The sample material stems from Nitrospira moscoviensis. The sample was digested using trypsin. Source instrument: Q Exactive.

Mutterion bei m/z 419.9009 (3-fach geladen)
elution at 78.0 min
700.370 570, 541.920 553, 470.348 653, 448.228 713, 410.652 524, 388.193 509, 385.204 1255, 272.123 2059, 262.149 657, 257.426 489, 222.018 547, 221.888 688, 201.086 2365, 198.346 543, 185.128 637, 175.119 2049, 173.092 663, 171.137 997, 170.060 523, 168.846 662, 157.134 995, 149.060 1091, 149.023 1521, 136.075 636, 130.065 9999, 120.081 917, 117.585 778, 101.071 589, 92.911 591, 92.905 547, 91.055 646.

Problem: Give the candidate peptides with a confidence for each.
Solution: AEALLQLAWSR
Assignment confidence: 99%

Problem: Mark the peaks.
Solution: 175.119 y1; 262.149 y2; 448.228 y3; 201.086 b2; 272.123 b3; 385.204 b4; 173.092 a2; 101.071 Imm-Q